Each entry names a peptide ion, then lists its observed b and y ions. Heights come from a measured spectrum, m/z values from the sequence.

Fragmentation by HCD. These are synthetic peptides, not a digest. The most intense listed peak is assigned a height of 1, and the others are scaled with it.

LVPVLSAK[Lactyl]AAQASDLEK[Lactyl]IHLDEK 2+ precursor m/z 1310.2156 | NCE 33
m_z = 147.113 | y = 0.048 | label = y1
m_z = 213.160 | y = 0.165 | label = b2
m_z = 276.155 | y = 0.166 | label = y2
m_z = 310.213 | y = 0.946 | label = b3
m_z = 391.182 | y = 0.217 | label = y3
m_z = 409.281 | y = 0.118 | label = b4
m_z = 504.266 | y = 0.272 | label = y4
m_z = 522.365 | y = 0.082 | label = b5
m_z = 609.397 | y = 0.052 | label = b6
m_z = 641.325 | y = 1.000 | label = y5
m_z = 754.409 | y = 0.297 | label = y6
m_z = 880.550 | y = 0.078 | label = b8
m_z = 954.525 | y = 0.152 | label = y7
m_z = 1083.568 | y = 0.125 | label = y8
m_z = 1196.652 | y = 0.273 | label = y9
m_z = 1204.139 | y = 0.143 | label = y21 2+
m_z = 1311.679 | y = 0.057 | label = y10
m_z = 1398.711 | y = 0.292 | label = y11
m_z = 1469.748 | y = 0.445 | label = y12
m_z = 1597.807 | y = 0.146 | label = y13
m_z = 1668.844 | y = 0.419 | label = y14
m_z = 1739.881 | y = 0.342 | label = y15
m_z = 1939.997 | y = 0.142 | label = y16

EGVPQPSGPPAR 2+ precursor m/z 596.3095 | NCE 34
m_z = 175.119 | y = 0.062 | label = y1
m_z = 187.071 | y = 0.120 | label = b2
m_z = 341.188 | y = 0.049 | label = y7 2+
m_z = 440.262 | y = 0.031 | label = y4
m_z = 453.743 | y = 0.068 | label = y9 2+
m_z = 497.283 | y = 0.046 | label = y5
m_z = 584.315 | y = 0.040 | label = y6
m_z = 681.368 | y = 1.000 | label = y7
m_z = 809.426 | y = 0.039 | label = y8
m_z = 906.479 | y = 0.377 | label = y9

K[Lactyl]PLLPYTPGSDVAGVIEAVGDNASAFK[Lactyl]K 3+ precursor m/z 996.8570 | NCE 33
m_z = 147.113 | y = 0.159 | label = y1
m_z = 298.176 | y = 0.055 | label = b2
m_z = 347.229 | y = 0.382 | label = y2
m_z = 411.260 | y = 0.199 | label = b3
m_z = 419.227 | y = 0.033 | label = y7 2+
m_z = 494.297 | y = 0.340 | label = y3
m_z = 524.344 | y = 0.466 | label = b4
m_z = 554.785 | y = 0.014 | label = y10 2+
m_z = 565.334 | y = 0.199 | label = y4
m_z = 590.304 | y = 0.013 | label = y11 2+
m_z = 621.324 | y = 0.090 | label = b11 2+
m_z = 652.366 | y = 0.247 | label = y5
m_z = 670.858 | y = 0.284 | label = b12 2+
m_z = 706.377 | y = 0.188 | label = b13 2+
m_z = 723.404 | y = 0.114 | label = y6
m_z = 734.888 | y = 0.437 | label = b14 2+
m_z = 784.460 | y = 0.110 | label = b6
m_z = 837.446 | y = 0.239 | label = y7
m_z = 840.964 | y = 0.019 | label = b16 2+
m_z = 885.508 | y = 0.721 | label = b7
m_z = 952.473 | y = 0.212 | label = y8
m_z = 1009.495 | y = 1.000 | label = y9
m_z = 1039.582 | y = 0.031 | label = b9
m_z = 1108.563 | y = 0.449 | label = y10
m_z = 1126.614 | y = 0.040 | label = b10
m_z = 1169.102 | y = 0.027 | label = b23 2+
m_z = 1179.600 | y = 0.330 | label = y11
m_z = 1241.641 | y = 0.473 | label = b11
m_z = 1308.643 | y = 0.329 | label = y12
m_z = 1340.710 | y = 0.159 | label = b12
m_z = 1411.747 | y = 0.129 | label = b13
m_z = 1421.727 | y = 0.193 | label = y13
m_z = 1421.729 | y = 0.193 | label = b27 2+
m_z = 1468.768 | y = 0.451 | label = b14
m_z = 1567.837 | y = 0.191 | label = b15
m_z = 1577.817 | y = 0.029 | label = y15
m_z = 1648.854 | y = 0.018 | label = y16
m_z = 1680.921 | y = 0.027 | label = b16

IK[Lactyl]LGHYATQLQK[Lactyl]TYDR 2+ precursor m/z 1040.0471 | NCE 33
m_z = 175.119 | y = 0.440 | label = y1
m_z = 314.207 | y = 0.648 | label = b2
m_z = 427.292 | y = 0.112 | label = b3
m_z = 453.209 | y = 0.095 | label = y3
m_z = 554.257 | y = 0.166 | label = y4
m_z = 621.372 | y = 0.383 | label = b5
m_z = 784.435 | y = 0.237 | label = b6
m_z = 798.394 | y = 0.190 | label = y12 2+
m_z = 826.905 | y = 0.115 | label = y13 2+
m_z = 855.472 | y = 0.185 | label = b7
m_z = 882.432 | y = 0.182 | label = y6
m_z = 883.447 | y = 0.257 | label = y14 2+
m_z = 983.505 | y = 0.155 | label = y15 2+
m_z = 995.516 | y = 0.260 | label = y7
m_z = 1084.579 | y = 0.117 | label = b9
m_z = 1123.574 | y = 0.221 | label = y8
m_z = 1224.622 | y = 0.508 | label = y9
m_z = 1295.659 | y = 1.000 | label = y10
m_z = 1458.722 | y = 0.919 | label = y11
m_z = 1595.781 | y = 0.149 | label = y12
m_z = 1652.803 | y = 0.341 | label = y13
m_z = 1765.887 | y = 0.271 | label = y14

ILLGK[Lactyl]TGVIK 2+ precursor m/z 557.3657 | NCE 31
m_z = 147.113 | y = 1.000 | label = y1
m_z = 227.175 | y = 0.666 | label = b2
m_z = 259.171 | y = 0.006 | label = y5 2+
m_z = 260.197 | y = 0.109 | label = y2
m_z = 340.259 | y = 0.010 | label = b3
m_z = 359.265 | y = 0.012 | label = y3
m_z = 416.287 | y = 0.061 | label = y4
m_z = 444.282 | y = 0.210 | label = y8 2+
m_z = 484.313 | y = 0.033 | label = b9 2+
m_z = 500.824 | y = 0.084 | label = y9 2+
m_z = 517.334 | y = 0.140 | label = y5
m_z = 597.397 | y = 0.027 | label = b5
m_z = 717.451 | y = 0.055 | label = y6
m_z = 774.472 | y = 0.780 | label = y7
m_z = 854.535 | y = 0.009 | label = b8
m_z = 887.556 | y = 0.879 | label = y8
m_z = 967.619 | y = 0.011 | label = b9
m_z = 1000.640 | y = 0.145 | label = y9

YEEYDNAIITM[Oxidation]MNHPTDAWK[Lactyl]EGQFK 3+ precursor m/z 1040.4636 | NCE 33
m_z = 147.113 | y = 0.291 | label = y1
m_z = 293.113 | y = 1.000 | label = b2
m_z = 294.181 | y = 0.297 | label = y2
m_z = 422.156 | y = 0.305 | label = b3
m_z = 479.261 | y = 0.500 | label = y4
m_z = 608.304 | y = 0.254 | label = y5
m_z = 808.420 | y = 0.277 | label = y6
m_z = 1004.948 | y = 0.303 | label = y16 2+
m_z = 1065.536 | y = 0.292 | label = y8
m_z = 1118.032 | y = 0.327 | label = y18 2+
m_z = 1378.664 | y = 0.897 | label = y11
m_z = 1515.723 | y = 0.316 | label = y12

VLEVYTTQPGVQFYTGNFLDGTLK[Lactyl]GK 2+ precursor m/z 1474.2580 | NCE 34
m_z = 147.113 | y = 0.055 | label = y1
m_z = 204.134 | y = 0.163 | label = y2
m_z = 213.160 | y = 0.606 | label = b2
m_z = 342.202 | y = 1.000 | label = b3
m_z = 404.250 | y = 0.457 | label = y3
m_z = 441.271 | y = 0.360 | label = b4
m_z = 517.334 | y = 0.157 | label = y4
m_z = 604.334 | y = 0.045 | label = b5
m_z = 675.404 | y = 0.440 | label = y6
m_z = 790.430 | y = 0.224 | label = y7
m_z = 903.515 | y = 0.118 | label = y8
m_z = 1050.583 | y = 0.098 | label = y9
m_z = 1221.647 | y = 0.201 | label = y11
m_z = 1322.695 | y = 0.118 | label = y12
m_z = 1485.758 | y = 0.089 | label = y13

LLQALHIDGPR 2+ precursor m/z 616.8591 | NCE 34
m_z = 175.119 | y = 0.548 | label = y1
m_z = 227.175 | y = 0.174 | label = b2
m_z = 272.172 | y = 0.137 | label = y2
m_z = 329.193 | y = 1.000 | label = y3
m_z = 347.685 | y = 0.161 | label = y6 2+
m_z = 355.234 | y = 0.243 | label = b3
m_z = 404.227 | y = 0.097 | label = y7 2+
m_z = 426.271 | y = 0.225 | label = b4
m_z = 444.220 | y = 0.176 | label = y4
m_z = 503.775 | y = 0.142 | label = y9 2+
m_z = 557.304 | y = 0.315 | label = y5
m_z = 560.317 | y = 0.275 | label = y10 2+
m_z = 676.414 | y = 0.071 | label = b6
m_z = 694.363 | y = 0.782 | label = y6
m_z = 807.447 | y = 0.354 | label = y7
m_z = 878.484 | y = 0.645 | label = y8
m_z = 904.525 | y = 0.049 | label = b8
m_z = 1006.543 | y = 0.549 | label = y9

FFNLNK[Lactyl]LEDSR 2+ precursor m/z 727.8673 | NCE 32
m_z = 175.119 | y = 1.000 | label = y1
m_z = 262.151 | y = 0.467 | label = y2
m_z = 295.144 | y = 0.188 | label = b2
m_z = 377.178 | y = 0.107 | label = y3
m_z = 409.187 | y = 0.123 | label = b3
m_z = 467.235 | y = 0.062 | label = y7 2+
m_z = 506.221 | y = 0.159 | label = y4
m_z = 522.271 | y = 0.059 | label = b4
m_z = 597.295 | y = 0.012 | label = b9 2+
m_z = 619.305 | y = 0.179 | label = y5
m_z = 819.421 | y = 0.208 | label = y6
m_z = 933.464 | y = 0.347 | label = y7
m_z = 1046.548 | y = 0.173 | label = y8
m_z = 1160.591 | y = 0.290 | label = y9
m_z = 1193.584 | y = 0.202 | label = b9

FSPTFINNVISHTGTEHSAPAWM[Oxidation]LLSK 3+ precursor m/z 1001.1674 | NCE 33
m_z = 147.113 | y = 1.000 | label = y1
m_z = 234.145 | y = 0.841 | label = y2
m_z = 460.313 | y = 0.533 | label = y4
m_z = 934.952 | y = 0.406 | label = y17 2+
m_z = 961.518 | y = 0.674 | label = y8
m_z = 1041.028 | y = 0.361 | label = y19 2+
m_z = 1155.071 | y = 0.504 | label = y21 2+

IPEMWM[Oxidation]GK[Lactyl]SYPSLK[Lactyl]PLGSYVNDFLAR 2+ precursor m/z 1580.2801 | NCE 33
m_z = 175.119 | y = 1.000 | label = y1
m_z = 246.156 | y = 0.715 | label = y2
m_z = 359.240 | y = 0.865 | label = y3
m_z = 471.227 | y = 0.448 | label = b4

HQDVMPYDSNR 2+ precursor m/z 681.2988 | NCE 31
m_z = 175.119 | y = 0.625 | label = y1
m_z = 266.125 | y = 0.719 | label = b2
m_z = 289.162 | y = 0.414 | label = y2
m_z = 376.194 | y = 0.674 | label = y3
m_z = 381.152 | y = 0.531 | label = b3
m_z = 436.192 | y = 0.070 | label = b7 2+
m_z = 480.220 | y = 0.247 | label = b4
m_z = 491.221 | y = 0.079 | label = y4
m_z = 491.227 | y = 0.079 | label = y8 2+
m_z = 611.261 | y = 0.295 | label = b5
m_z = 612.769 | y = 0.034 | label = y10 2+
m_z = 654.284 | y = 0.107 | label = y5
m_z = 751.337 | y = 0.875 | label = y6
m_z = 882.377 | y = 0.512 | label = y7
m_z = 981.446 | y = 0.341 | label = y8
m_z = 986.404 | y = 0.040 | label = b8
m_z = 1073.436 | y = 0.010 | label = b9
m_z = 1096.473 | y = 1.000 | label = y9
m_z = 1224.531 | y = 0.517 | label = y10

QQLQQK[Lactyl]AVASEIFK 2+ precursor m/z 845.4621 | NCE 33
m_z = 147.113 | y = 0.987 | label = y1
m_z = 257.124 | y = 1.000 | label = b2
m_z = 294.181 | y = 0.516 | label = y2
m_z = 370.208 | y = 0.560 | label = b3
m_z = 407.265 | y = 0.176 | label = y3
m_z = 623.340 | y = 0.330 | label = y5
m_z = 694.377 | y = 0.487 | label = y6
m_z = 793.445 | y = 0.349 | label = y7
m_z = 864.483 | y = 0.863 | label = y8
m_z = 1064.599 | y = 0.226 | label = y9
m_z = 1192.657 | y = 0.213 | label = y10
m_z = 1320.716 | y = 0.408 | label = y11